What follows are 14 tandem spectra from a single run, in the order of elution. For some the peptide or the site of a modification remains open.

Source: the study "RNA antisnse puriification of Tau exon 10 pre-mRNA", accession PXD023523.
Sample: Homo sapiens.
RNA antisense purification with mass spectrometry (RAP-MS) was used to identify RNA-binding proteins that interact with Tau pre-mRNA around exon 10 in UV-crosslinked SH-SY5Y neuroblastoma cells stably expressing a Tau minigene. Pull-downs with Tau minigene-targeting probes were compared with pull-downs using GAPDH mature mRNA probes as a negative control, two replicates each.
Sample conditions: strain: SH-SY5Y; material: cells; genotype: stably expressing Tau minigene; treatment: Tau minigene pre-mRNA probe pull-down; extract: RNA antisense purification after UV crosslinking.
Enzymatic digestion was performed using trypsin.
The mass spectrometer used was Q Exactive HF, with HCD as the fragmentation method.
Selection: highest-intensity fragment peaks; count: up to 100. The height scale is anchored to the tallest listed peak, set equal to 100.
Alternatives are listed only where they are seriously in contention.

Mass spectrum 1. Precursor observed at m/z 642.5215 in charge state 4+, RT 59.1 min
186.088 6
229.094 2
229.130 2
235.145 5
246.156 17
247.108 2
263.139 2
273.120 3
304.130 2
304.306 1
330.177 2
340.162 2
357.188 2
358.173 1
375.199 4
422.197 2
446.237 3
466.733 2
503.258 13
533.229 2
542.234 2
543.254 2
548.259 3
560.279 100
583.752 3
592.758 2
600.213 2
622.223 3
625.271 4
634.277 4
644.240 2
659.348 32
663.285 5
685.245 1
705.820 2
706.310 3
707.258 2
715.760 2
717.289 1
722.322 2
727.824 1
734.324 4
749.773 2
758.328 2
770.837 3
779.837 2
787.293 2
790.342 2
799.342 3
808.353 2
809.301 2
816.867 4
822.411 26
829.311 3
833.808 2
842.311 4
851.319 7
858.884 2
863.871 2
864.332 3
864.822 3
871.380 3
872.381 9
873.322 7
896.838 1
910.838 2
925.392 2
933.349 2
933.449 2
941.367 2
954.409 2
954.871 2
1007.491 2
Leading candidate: no peptide assigned

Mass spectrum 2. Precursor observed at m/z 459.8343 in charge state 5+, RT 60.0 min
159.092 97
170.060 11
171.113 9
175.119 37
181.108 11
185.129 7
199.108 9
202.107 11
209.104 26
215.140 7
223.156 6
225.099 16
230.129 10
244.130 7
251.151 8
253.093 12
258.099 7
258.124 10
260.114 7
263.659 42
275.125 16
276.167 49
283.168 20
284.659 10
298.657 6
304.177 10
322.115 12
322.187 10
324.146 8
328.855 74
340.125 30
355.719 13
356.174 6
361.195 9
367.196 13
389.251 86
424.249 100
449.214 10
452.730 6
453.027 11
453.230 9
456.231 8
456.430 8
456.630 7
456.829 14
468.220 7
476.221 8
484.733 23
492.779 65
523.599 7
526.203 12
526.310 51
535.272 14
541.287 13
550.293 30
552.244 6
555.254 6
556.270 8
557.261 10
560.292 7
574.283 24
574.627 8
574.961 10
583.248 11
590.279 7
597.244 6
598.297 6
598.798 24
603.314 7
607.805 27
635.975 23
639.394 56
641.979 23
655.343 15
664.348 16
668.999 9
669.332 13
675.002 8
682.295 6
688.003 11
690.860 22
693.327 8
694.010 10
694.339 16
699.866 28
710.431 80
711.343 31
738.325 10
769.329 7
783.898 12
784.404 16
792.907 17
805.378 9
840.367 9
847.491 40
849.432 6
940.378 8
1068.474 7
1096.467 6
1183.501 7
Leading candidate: KSGVSDHWALDDHHALHLTR (prob. 0.99)
Precursor error: +2.0 ppm | Residues whose order the peaks leave open: K1-S2
Explained peaks:
  175.119 y1
  276.167 y2
  389.251 y3
  526.310 y4
  263.659 y4^2
  639.394 y5
  710.431 y6
  355.719 y6^2
  847.491 y7
  424.249 y7^2
  283.168 y7^3
  492.779 y8^2
  328.855 y8^3
  550.293 y9^2
  367.196 y9^3
  607.805 y10^2
  664.348 y11^2
  699.866 y12^2
  792.907 y13^2
  574.627 y14^3
  641.979 y16^3
  675.002 y17^3
  694.010 y18^3
  230.129 b5^2
  574.283 b6
  711.343 b7
  356.174 b7^2
  449.214 b8^2
  484.733 b9^2
  541.287 y9-18^2
  655.343 y11-18^2
  690.860 y12-18^2
  783.898 y13-18^2
  199.108 b2-17
  556.270 b6-18
  557.261 b6-17
  693.327 b7-18
  476.221 b9-17^2
  590.279 b11-17^2
  456.231 precursor-18^5
  456.430 precursor-17^5
  181.108 internal HA-28
  185.129 internal AL
  209.104 internal HA
  215.140 internal LT
  223.156 internal LH-28
  225.099 internal DH-28
  244.130 internal SGV
  251.151 internal LH
  253.093 internal DH
  258.124 internal WA
  275.125 internal HH
  322.115 internal SDH-18
  322.187 internal HAL
  324.146 internal HW
  340.125 internal SDH
  526.203 internal SDHW
  159.092 imm(W)
  456.630 precursor-17^5 13C
  456.829 precursor-17^5 13C2
  574.961 y14^3 13C
  694.339 y18^3 13C
  784.404 y13-18^2 13C

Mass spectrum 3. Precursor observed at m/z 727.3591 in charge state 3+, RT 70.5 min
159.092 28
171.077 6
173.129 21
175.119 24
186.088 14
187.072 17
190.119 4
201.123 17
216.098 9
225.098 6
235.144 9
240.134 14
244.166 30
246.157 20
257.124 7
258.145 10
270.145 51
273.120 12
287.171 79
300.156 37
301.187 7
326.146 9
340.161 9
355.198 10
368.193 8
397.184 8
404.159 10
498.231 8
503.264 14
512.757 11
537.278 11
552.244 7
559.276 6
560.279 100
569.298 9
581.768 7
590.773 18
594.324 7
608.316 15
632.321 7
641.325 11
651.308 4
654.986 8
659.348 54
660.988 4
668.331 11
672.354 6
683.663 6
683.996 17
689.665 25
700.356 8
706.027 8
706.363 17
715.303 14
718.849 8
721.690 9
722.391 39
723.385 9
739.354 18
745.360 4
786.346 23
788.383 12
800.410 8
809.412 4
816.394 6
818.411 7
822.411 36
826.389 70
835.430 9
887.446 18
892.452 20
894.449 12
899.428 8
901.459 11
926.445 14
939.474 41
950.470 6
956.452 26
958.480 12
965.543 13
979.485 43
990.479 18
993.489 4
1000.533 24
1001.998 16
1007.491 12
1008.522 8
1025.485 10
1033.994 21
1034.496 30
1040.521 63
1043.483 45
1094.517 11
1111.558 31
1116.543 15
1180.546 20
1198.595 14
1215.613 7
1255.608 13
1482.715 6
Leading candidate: ISGASEKDIVHSGLAYTM[Oxidation]ER (prob. 0.99)
Precursor error: -1.1 ppm | Residues whose order the peaks leave open: S5-E6, K7-D8, T17-E19
Explained peaks:
  175.119 y1
  552.244 y4
  715.303 y5
  786.346 y6
  899.428 y7
  956.452 y8
  1043.483 y9
  1180.546 y10
  590.773 y10^2
  818.411 y14^2
  926.445 y16^2
  990.479 y18^2
  1033.994 y19^2
  689.665 y19^3
  201.123 b2
  258.145 b3
  788.383 b8
  901.459 b9
  1000.533 b10
  569.298 b11^2
  641.325 b13^2
  651.308 y5-64
  835.430 y7-64
  892.452 y8-64
  979.485 y9-64
  1116.543 y10-64
  581.768 y10-18^2
  1215.613 y11-64
  745.360 y13-18^2
  809.412 y14-18^2
  894.449 y16-64^2
  958.480 y18-64^2
  1001.998 y19-64^2
  240.134 b3-18
  632.321 b13-18^2
  173.129 a2
  706.027 precursor-64^3
  721.690 precursor-17^3
  216.098 internal SGA
  706.363 precursor-64^3 13C
  1034.496 y19^2 13C
Another precursor seems to contribute: AGAGSATLSMAYAGAR (2+), giving y2 246.157, b4 257.124, y5 537.278, y6 608.316, y7 739.354, y8 826.389, y9 939.474, y10 1040.521, y11 1111.558, y12 1198.595, y13 1255.608

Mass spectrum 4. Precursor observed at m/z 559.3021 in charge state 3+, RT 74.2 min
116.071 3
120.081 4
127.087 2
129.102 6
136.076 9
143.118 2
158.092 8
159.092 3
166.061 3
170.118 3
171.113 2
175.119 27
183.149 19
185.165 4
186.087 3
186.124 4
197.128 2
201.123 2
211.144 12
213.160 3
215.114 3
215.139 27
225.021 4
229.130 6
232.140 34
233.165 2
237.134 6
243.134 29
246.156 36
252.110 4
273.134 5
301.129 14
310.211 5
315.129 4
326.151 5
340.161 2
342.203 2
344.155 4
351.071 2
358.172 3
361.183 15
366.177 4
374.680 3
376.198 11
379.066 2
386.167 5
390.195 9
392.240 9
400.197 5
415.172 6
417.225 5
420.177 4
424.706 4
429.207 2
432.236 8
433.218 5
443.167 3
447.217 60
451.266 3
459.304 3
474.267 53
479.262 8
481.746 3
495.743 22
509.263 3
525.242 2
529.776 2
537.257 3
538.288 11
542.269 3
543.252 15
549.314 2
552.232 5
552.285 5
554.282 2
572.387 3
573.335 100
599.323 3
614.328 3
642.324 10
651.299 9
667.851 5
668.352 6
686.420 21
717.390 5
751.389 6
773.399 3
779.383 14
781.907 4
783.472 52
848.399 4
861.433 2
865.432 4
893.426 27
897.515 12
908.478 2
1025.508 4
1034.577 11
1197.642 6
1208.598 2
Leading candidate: LEVHYHNPLVIEGR (prob. 0.99)
Precursor error: +0.2 ppm | Residues whose order the peaks leave open: none
Explained peaks:
  175.119 y1
  232.140 y2
  361.183 y3
  474.267 y4
  573.335 y5
  686.420 y6
  783.472 y7
  392.240 y7^2
  897.515 y8
  1034.577 y9
  1197.642 y10
  599.323 y10^2
  667.851 y11^2
  717.390 y12^2
  781.907 y13^2
  243.134 b2
  342.203 b3
  479.262 b4
  642.324 b5
  779.383 b6
  390.195 b6^2
  893.426 b7
  447.217 b7^2
  495.743 b8^2
  552.285 b9^2
  751.389 b13^2
  158.092 y1-17
  215.114 y2-17
  344.155 y3-17
  773.399 y13-17^2
  215.139 a2
  451.266 a4
  614.328 a5
  865.432 a7
  183.149 internal PL-28
  185.165 internal LV-28
  211.144 internal PL
  213.160 internal LV
  237.134 internal VH
  252.110 internal HN
  273.134 internal HY-28
  301.129 internal HY
  310.211 internal PLV
  366.177 internal EVH
  400.197 internal VHY
  415.172 internal YHN
  537.257 internal VHYH
  552.232 internal HYHN
  136.076 imm(Y)
  668.352 y11^2 13C

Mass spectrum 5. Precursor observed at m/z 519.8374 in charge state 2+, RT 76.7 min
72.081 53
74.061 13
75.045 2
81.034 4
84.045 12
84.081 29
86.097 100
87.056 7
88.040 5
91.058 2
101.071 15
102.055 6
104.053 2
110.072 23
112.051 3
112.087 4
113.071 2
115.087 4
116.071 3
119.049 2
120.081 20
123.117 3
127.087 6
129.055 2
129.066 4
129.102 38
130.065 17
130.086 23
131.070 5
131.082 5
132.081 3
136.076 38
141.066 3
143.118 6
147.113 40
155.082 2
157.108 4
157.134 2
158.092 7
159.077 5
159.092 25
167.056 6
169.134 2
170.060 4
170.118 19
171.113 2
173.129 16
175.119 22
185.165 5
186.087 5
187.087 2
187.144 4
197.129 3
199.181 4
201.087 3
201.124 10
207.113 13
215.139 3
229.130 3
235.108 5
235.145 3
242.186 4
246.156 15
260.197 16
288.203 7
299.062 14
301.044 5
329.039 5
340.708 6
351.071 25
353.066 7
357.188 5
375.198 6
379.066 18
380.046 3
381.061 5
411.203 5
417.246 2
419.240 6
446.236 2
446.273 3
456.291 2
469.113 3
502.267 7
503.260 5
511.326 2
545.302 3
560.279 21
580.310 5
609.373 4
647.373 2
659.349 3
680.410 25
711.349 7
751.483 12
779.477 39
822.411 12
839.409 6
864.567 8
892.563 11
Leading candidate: RPELLAVIK (prob. 0.90)
Precursor error: +0.5 ppm | Residues whose order the peaks leave open: R1-L5
Explained peaks:
  147.113 y1
  260.197 y2
  609.373 b5
  680.410 b6
  340.708 b6^2
  779.477 b7
  892.563 b8
  129.102 y1-18
  130.086 y1-17
  242.186 y2-18
  751.483 a7
  864.567 a8
  511.326 precursor-17^2
  72.081 imm(V)
  84.045 imm(E-18)
  84.081 imm(K-17)
  86.097 imm(L/I)
  102.055 imm(E)
  112.087 imm(R-17)

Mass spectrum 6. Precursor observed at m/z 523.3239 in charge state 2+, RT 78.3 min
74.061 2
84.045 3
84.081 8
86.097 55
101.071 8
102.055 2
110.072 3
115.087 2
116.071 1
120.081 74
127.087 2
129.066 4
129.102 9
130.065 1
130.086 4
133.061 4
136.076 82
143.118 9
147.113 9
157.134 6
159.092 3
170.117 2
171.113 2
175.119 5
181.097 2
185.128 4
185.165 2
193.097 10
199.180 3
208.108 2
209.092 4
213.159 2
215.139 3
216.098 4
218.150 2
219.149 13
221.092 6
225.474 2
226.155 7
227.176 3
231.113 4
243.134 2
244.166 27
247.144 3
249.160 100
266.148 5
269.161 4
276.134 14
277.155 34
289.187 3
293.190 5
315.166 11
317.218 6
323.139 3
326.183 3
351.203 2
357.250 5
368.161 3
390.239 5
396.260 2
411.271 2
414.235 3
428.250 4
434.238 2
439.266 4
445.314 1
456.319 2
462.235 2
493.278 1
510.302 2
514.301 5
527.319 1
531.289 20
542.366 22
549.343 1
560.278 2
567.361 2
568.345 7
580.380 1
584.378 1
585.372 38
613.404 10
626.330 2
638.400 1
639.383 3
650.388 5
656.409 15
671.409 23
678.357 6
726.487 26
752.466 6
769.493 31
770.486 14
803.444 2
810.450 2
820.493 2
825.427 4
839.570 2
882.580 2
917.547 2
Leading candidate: KPGLAITFAK (prob. 0.99)
Precursor error: +0.1 ppm | Residues whose order the peaks leave open: G3-L4, A5-I6, T7-F8
Explained peaks:
  147.113 y1
  218.150 y2
  650.388 y6
  820.493 y8
  917.547 y9
  226.155 b2
  396.260 b4
  580.380 b6
  129.102 y1-18
  130.086 y1-17
  266.148 b3-17
  74.061 imm(T)
  84.081 imm(K-17)
  86.097 imm(L/I)
  120.081 imm(F)

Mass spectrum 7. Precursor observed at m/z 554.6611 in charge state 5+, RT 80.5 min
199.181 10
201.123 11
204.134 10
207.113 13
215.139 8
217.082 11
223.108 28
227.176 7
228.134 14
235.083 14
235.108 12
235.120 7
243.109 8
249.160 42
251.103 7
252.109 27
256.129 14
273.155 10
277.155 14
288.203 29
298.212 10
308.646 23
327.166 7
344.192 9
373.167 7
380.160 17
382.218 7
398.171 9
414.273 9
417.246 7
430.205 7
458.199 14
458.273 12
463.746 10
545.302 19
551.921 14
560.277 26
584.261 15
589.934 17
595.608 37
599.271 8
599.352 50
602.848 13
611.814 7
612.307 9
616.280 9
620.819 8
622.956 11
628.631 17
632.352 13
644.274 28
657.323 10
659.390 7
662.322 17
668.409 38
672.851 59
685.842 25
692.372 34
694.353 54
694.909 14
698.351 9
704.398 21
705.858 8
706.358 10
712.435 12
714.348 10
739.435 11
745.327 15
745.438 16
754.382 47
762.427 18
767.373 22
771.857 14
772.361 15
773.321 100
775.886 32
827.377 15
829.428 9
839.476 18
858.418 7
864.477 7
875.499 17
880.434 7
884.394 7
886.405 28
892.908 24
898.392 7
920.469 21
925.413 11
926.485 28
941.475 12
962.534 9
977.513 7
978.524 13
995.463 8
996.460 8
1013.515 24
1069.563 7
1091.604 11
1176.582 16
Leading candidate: DGREWEIVNQDNHYSPHFQEIR (prob. 0.99)
Precursor error: -0.0 ppm | Residues whose order the peaks leave open: D1-E4, N9-Q10, I21-R22
Explained peaks:
  288.203 y2
  417.246 y3
  545.302 y4
  273.155 y4^2
  692.372 y5
  829.428 y6
  926.485 y7
  463.746 y7^2
  1013.515 y8
  1176.582 y9
  657.323 y10^2
  714.348 y11^2
  771.857 y12^2
  892.908 y14^2
  595.608 y14^3
  628.631 y15^3
  458.199 b4
  644.274 b5
  773.321 b6
  886.405 b7
  827.377 y13-17^2
  884.394 y14-17^2
  430.205 a4
  616.280 a5
  745.327 a6
  772.361 y12^2 13C

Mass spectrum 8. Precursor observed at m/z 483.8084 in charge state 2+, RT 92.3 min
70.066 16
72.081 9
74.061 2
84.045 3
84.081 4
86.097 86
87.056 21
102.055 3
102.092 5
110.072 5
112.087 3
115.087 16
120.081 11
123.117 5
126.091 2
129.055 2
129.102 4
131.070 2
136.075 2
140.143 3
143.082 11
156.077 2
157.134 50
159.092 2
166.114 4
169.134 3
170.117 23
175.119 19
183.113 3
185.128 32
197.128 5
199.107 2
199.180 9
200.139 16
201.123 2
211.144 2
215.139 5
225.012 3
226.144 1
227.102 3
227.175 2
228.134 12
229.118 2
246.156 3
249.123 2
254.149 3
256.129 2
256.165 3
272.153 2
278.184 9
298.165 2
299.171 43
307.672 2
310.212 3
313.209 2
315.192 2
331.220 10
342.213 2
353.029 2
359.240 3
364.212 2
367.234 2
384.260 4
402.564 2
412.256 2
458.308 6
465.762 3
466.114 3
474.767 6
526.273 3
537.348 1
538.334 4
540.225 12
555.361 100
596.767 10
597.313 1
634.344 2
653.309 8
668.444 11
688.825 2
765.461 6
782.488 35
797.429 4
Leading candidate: LAAIPAALAR (prob. 0.55)
Explained peaks:
  175.119 y1
  246.156 y2
  359.240 y3
  782.488 y8
  185.128 b2
  256.165 b3
  342.213 y3-17
  765.461 y8-17
  157.134 a2
  70.066 imm(P)
  86.097 imm(L/I)
  112.087 imm(R-17)

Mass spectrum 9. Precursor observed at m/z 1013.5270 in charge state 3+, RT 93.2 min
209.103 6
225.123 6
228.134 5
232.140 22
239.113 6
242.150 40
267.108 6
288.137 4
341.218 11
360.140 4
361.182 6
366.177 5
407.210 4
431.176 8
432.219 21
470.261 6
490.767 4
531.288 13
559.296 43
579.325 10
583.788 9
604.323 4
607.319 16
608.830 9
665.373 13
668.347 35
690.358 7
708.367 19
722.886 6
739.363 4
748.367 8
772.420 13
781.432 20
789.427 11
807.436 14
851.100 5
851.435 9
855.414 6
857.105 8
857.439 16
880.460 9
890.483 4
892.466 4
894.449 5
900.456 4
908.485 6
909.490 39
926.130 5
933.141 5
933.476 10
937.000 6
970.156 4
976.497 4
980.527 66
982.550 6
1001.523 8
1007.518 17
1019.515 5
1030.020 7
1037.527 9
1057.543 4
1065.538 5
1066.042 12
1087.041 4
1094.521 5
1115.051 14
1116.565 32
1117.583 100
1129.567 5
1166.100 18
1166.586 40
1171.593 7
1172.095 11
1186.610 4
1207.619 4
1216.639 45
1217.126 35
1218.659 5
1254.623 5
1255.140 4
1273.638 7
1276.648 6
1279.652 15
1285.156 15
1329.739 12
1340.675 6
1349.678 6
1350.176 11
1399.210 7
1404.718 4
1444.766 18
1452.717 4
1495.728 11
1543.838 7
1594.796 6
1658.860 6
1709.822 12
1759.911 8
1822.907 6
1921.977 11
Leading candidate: LQVEHTVTEEITDVDLVHAQIHVAEGR (prob. 0.99)
Precursor error: +4.0 ppm | Residues whose order the peaks leave open: L1-Q2, G26-R27
Explained peaks:
  232.140 y2
  361.182 y3
  432.219 y4
  531.288 y5
  668.347 y6
  781.432 y7
  909.490 y8
  980.527 y9
  490.767 y9^2
  1117.583 y10
  559.296 y10^2
  608.830 y11^2
  1329.739 y12
  665.373 y12^2
  1444.766 y13
  722.886 y13^2
  1543.838 y14
  772.420 y14^2
  1658.860 y15
  1759.911 y16
  880.460 y16^2
  937.000 y17^2
  1001.523 y18^2
  1066.042 y19^2
  1116.565 y20^2
  1166.100 y21^2
  1285.156 y23^2
  1349.678 y24^2
  1399.210 y25^2
  933.141 y25^3
  242.150 b2
  341.218 b3
  470.261 b4
  607.319 b5
  708.367 b6
  807.436 b7
  908.485 b8
  1037.527 b9
  583.788 b10^2
  1279.652 b11
  1495.728 b13
  748.367 b13^2
  1594.796 b14
  1709.822 b15
  855.414 b15^2
  1822.907 b16
  1921.977 b17
  1030.020 b18^2
  1065.538 b19^2
  1129.567 b20^2
  892.466 y8-17
  1207.619 y22-18^2
  1276.648 y23-17^2
  1340.675 y24-18^2
  225.123 b2-17
  690.358 b6-18
  789.427 b7-18
  1019.515 b9-18
  739.363 b13-18^2
  579.325 a5
  1007.518 precursor-18^3
  209.103 internal HA
  228.134 internal QV
  239.113 internal HT
  267.108 internal EH
  360.140 internal TEE
  366.177 internal VEH
  431.176 internal TDVD
  933.476 y25^3 13C
  1350.176 y24^2 13C

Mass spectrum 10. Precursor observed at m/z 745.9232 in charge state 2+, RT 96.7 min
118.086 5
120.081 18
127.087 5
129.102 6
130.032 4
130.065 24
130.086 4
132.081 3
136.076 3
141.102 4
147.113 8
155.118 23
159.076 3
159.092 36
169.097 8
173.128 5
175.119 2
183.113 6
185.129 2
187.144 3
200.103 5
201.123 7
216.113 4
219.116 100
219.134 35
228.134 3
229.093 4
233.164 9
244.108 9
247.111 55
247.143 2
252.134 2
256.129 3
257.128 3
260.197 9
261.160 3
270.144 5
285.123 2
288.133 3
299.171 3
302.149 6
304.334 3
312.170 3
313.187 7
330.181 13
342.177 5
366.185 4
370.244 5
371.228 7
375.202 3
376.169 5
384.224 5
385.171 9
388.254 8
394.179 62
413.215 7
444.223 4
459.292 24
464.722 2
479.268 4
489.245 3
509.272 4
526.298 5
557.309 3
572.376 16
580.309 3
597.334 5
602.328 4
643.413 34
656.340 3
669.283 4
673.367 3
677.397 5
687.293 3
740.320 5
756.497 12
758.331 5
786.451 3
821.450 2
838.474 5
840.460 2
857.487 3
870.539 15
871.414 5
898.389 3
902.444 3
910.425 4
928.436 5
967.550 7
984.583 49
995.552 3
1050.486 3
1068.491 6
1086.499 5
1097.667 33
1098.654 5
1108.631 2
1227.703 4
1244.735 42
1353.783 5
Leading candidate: M[Oxidation]VFINNIALAQIK (prob. 0.99)
Precursor error: -0.6 ppm | Residues whose order the peaks leave open: M1-V2
Explained peaks:
  147.113 y1
  260.197 y2
  388.254 y3
  459.292 y4
  572.376 y5
  643.413 y6
  756.497 y7
  870.539 y8
  984.583 y9
  1097.667 y10
  1244.735 y11
  247.111 b2
  394.179 b3
  129.102 y1-18
  130.086 y1-17
  370.244 y3-18
  371.228 y3-17
  967.550 y9-17
  1227.703 y11-17
  183.113 b2-64
  330.181 b3-64
  376.169 b3-18
  557.309 b5-64
  902.444 b8-17
  219.116 a2
  366.185 a3
  185.129 internal IA
  200.103 internal AQ
  228.134 internal IN
  229.093 internal NN
  233.164 internal FI-28
  247.143 internal VF
  261.160 internal FI
  299.171 internal NIA
  313.187 internal LAQ
  342.177 internal INN
  375.202 internal FIN
  384.224 internal ALAQ
  413.215 internal NNIA
  489.245 internal FINN
  120.081 imm(F)

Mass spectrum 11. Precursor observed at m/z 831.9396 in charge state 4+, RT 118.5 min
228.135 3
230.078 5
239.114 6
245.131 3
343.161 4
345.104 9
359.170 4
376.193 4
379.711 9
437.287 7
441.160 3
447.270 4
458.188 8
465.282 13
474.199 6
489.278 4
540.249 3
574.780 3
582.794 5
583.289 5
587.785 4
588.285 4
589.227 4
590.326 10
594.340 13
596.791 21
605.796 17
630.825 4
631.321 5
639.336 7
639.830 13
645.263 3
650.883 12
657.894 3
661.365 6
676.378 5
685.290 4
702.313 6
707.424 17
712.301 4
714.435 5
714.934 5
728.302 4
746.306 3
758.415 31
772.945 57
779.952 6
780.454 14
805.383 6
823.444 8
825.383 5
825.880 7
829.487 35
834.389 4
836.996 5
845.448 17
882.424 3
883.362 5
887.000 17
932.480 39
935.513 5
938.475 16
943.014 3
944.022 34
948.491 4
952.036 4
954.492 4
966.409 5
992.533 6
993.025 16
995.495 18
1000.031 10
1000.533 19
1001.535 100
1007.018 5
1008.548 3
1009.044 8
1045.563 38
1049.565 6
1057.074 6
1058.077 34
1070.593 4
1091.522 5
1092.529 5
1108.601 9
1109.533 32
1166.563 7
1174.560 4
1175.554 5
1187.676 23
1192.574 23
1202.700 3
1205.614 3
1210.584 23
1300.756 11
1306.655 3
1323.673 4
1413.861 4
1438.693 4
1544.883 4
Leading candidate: none found

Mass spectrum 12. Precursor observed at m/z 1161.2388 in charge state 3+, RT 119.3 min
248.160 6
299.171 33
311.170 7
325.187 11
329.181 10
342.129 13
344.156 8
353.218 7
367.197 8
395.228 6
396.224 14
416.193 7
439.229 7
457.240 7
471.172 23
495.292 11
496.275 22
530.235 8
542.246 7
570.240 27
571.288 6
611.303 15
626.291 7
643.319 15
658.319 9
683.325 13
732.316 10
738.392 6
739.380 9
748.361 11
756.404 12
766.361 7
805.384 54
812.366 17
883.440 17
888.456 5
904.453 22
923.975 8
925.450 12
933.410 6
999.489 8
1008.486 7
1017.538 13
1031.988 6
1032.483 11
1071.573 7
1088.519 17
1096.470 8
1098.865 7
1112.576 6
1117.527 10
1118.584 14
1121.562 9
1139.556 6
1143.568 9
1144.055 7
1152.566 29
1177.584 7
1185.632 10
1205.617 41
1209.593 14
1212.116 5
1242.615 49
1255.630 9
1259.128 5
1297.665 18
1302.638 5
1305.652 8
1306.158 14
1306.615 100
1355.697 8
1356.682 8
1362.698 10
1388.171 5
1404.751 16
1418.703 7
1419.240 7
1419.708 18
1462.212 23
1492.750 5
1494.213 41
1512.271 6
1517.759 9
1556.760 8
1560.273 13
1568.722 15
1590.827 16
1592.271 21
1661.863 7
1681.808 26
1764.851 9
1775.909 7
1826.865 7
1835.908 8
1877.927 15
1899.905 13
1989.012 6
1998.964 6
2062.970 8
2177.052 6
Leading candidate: GLQPVPDEEVIELYGGTQHIPLYQM[Oxidation]SGFYGK (prob. 0.99)
Precursor error: +1.0 ppm | Residues whose order the peaks leave open: G1-Q3, P6-D7, I11-E12, L13-Y14, G15-Q18, P21-L22, Q24-M25, G27-F28, Y29-K31
Explained peaks:
  367.197 y3
  571.288 y5
  658.319 y6
  933.410 y8
  1096.470 y9
  1306.615 y11
  1419.708 y12
  1556.760 y13
  1899.905 y17
  1088.519 y19^2
  1209.593 y21^2
  1259.128 y22^2
  1388.171 y24^2
  1494.213 y26^2
  1592.271 y28^2
  299.171 b3
  396.224 b4
  495.292 b5
  1032.483 y9-64
  1242.615 y11-64
  1355.697 y12-64
  1492.750 y13-64
  1835.908 y17-64
  1998.964 y18-64
  1144.055 y20-18^2
  1462.212 y26-64^2
  1560.273 y28-64^2
  325.187 internal QPV
  342.129 internal PDE
  344.156 internal GGTQ
  471.172 internal PDEE
  570.240 internal PDEEV
  683.325 internal PDEEVI

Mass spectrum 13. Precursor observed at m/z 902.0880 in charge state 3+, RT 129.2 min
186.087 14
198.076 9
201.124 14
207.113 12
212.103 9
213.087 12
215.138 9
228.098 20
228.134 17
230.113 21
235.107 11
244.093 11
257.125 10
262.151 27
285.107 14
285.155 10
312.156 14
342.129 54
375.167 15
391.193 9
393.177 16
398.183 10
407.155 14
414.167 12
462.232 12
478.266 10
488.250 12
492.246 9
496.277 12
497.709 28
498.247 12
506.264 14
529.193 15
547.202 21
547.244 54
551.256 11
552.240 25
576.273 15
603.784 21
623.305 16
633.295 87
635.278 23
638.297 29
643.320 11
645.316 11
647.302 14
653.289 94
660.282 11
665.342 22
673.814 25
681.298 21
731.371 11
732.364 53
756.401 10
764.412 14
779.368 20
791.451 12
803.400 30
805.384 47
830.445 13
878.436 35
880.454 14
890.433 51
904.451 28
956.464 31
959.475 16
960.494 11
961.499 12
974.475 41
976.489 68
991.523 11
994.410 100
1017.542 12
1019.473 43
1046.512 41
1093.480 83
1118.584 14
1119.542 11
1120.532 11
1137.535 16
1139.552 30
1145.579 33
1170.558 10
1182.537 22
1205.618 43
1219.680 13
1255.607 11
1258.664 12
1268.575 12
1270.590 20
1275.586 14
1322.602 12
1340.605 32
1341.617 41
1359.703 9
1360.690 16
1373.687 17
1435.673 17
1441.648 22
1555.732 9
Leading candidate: no reliable match

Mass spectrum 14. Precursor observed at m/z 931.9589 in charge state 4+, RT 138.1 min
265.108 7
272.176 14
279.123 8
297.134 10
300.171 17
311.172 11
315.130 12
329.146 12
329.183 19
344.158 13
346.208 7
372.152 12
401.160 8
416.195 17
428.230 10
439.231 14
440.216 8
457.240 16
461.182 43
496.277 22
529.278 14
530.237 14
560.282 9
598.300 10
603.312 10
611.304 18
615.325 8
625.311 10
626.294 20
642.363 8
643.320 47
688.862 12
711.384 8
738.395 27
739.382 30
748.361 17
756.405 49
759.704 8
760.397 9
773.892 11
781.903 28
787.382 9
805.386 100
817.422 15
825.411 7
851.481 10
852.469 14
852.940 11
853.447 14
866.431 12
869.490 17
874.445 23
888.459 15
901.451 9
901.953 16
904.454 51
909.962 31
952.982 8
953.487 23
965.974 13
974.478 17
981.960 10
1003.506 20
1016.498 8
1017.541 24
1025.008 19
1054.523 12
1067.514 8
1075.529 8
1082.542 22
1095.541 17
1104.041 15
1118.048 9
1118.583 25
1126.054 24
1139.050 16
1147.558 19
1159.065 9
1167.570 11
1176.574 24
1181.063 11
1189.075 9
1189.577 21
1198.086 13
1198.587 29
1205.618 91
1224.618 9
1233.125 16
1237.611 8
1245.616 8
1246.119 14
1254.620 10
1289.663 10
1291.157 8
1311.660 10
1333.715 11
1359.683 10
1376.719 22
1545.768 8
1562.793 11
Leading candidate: unassigned